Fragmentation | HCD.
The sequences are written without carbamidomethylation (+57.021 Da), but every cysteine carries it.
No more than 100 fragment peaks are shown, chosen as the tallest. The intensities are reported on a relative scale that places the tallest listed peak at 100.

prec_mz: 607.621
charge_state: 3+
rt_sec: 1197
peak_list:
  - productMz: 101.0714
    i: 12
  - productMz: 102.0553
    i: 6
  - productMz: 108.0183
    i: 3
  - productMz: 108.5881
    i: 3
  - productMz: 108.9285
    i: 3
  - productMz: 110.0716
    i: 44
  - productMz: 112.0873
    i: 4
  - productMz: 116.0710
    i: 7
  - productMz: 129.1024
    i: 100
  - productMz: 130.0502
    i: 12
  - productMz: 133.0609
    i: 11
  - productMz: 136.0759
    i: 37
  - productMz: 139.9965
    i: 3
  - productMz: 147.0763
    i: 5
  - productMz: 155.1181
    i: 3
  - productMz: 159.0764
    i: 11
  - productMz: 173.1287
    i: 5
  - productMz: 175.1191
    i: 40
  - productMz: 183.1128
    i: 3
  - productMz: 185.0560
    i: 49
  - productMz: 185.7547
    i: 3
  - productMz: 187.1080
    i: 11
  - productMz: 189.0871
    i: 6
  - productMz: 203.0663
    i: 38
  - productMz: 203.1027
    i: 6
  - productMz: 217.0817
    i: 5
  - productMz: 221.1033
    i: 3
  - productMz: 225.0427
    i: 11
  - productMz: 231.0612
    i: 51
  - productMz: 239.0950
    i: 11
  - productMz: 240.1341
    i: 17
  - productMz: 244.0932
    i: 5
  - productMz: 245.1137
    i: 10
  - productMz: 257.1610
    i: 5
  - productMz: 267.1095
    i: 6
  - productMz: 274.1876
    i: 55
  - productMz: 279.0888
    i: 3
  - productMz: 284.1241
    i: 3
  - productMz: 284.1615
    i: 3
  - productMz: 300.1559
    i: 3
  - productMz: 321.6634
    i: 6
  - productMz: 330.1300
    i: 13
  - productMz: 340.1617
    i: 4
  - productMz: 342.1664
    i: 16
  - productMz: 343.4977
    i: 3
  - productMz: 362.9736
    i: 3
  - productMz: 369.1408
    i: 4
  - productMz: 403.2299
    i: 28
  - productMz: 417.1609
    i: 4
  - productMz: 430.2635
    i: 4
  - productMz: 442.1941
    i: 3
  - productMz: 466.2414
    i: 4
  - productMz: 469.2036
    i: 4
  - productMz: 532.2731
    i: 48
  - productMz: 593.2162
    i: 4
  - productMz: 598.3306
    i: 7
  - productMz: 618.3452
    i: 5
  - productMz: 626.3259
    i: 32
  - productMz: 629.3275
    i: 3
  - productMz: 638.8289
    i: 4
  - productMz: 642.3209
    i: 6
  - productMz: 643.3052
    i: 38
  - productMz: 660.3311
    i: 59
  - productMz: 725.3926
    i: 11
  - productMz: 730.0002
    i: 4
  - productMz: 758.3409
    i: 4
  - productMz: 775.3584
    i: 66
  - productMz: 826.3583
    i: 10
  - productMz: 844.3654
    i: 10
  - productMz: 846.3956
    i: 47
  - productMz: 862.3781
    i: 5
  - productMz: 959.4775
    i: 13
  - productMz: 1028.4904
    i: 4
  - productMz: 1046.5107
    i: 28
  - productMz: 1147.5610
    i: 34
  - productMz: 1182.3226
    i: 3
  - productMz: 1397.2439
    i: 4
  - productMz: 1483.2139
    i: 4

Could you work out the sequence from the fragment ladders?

In neutral form, the 3+ precursor at m/z 607.621 has a mass of 1819.841 Da.

y-ion ladder, read starting at the C-terminus, from H2O plus a proton (19.018):
y1 175.1191: +156.1013 = R
y2 274.1876: +99.0685 = V
y3 403.2299: +129.0423 = E
y4 532.2731: +129.0432 = E
y5 660.3311: +128.0580 = Q
y? 846.3956: +186.0645 = a gap (could be W, or A + D, or E + G, in either order)
y? 959.4775: +113.0819 = L/I
y? 1147.5610: +188.0835 = a gap (could be S + T, in either order)
Last y ion to whole peptide (MH+): 673.29 = unidentified residues

b ladder, starting at 1.007 for a proton, read from the N-terminus:
b2 231.0612: +230.0539 = a mass that would fit D + D
b3 330.1300: +99.0688 = V
b4 417.1609: +87.0309 = S
b? 862.3781: +445.2172 = unidentified residues

Across the two ladders, b 417.1609 to the complement of y 1147.5610: 257.13 = a gap (could be A + W, or E + K, or R + T, in either order)

From these steps alone: {230.0539}VS{257.13}{188.0835}L{186.0645}QEEVR. I and L are not distinguished.

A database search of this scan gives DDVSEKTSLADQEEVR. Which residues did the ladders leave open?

230.0539 = DD (calculated 230.054)
257.13 = EK (calculated 257.138)
188.0835 = TS (calculated 188.080)
186.0645 = AD (calculated 186.064)
Its calculated mass is 1819.844 Da, and the precursor gives 1819.841.

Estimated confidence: confident
Identified fragments: 101.0714 (immonium Q), 102.0553 (immonium E), 112.0873 (immonium R-NH3), 175.1191 (y1), 187.1080 (int(VS)), 189.0871 (int(TS)), 203.0663 (a2), 217.0817 (int(SE)), 231.0612 (b2), 244.0932 (int(DQ)), 257.1610 (y2-NH3), 274.1876 (y2), 300.1559 (int(LAD)), 321.6634 (y5-H2O(2+)), 330.1300 (b3), 403.2299 (y3), 417.1609 (b4), 430.2635 (int(KTSL)), 532.2731 (y4), 629.3275 (y11-H2O(2+)), 642.3209 (y5-H2O), 643.3052 (y5-NH3), 660.3311 (y5), 844.3654 (b8-H2O), 846.3956 (y7), 862.3781 (b8), 959.4775 (y8), 1028.4904 (b10-H2O), 1147.5610 (y10)